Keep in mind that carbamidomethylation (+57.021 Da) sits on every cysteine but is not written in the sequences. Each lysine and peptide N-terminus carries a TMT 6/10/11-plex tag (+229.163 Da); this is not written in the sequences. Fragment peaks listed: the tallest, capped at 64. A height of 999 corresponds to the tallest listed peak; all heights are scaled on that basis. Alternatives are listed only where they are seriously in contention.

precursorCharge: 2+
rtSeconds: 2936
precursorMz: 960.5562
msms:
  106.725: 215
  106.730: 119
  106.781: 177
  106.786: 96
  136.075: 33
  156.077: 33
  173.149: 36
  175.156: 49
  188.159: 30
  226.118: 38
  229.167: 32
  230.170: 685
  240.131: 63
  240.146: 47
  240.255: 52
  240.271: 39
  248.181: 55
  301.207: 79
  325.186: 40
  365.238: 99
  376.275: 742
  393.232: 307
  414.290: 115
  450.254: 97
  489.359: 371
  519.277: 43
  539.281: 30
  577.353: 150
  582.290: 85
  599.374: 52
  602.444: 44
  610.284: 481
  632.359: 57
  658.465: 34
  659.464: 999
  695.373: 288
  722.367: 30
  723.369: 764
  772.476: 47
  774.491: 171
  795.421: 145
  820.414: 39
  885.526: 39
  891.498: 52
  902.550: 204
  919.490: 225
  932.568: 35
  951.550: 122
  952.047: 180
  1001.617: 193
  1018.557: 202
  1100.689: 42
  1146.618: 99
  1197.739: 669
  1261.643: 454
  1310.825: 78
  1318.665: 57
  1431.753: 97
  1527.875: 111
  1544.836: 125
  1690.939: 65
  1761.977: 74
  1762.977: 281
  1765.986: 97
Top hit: YGCLPVVQDGILK
Assignment confidence: confident, 99%
Monoisotopic mass: 1919.0956 Da | Precursor error: +1.2 ppm | Explained intensity: 78% | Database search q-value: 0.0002 | Protein match: CBS domain-containing protein (DQK91_06925, A0A6P1ZLU2) | Species: Oceanidesulfovibrio marinus | Observed mass: 1919.098 Da | Residues whose order the peaks leave open: none
Assignments:
136.075,Imm-Y
230.170,cleaved tag
365.238,a1
376.275,y1
393.232,b1
450.254,b2
489.359,y2
539.281,int. PVVQD
582.290,a3
599.374,y9^2
602.444,y3
610.284,b3
659.464,y4
695.373,a4
723.369,b4
774.491,y5
820.414,b5
885.526,y6-17
891.498,a6
902.550,y6
919.490,b6
951.550,p-18^2
952.047,p-17^2
1001.617,y7
1018.557,b7
1100.689,y8
1146.618,b8
1197.739,y9
1261.643,b9
1310.825,y10
1318.665,b10
1431.753,b11
1527.875,y12
1544.836,b12

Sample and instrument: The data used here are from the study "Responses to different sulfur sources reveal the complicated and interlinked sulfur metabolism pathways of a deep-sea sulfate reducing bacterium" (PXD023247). Sample source (organism): Oceanidesulfovibrio marinus. Conditions of this sample: run type: fraction series; strain: CS1; material: cells. Enzyme used for proteolysis: trypsin. The measurements used Q Exactive Plus as the mass spectrometer and HCD for fragmentation.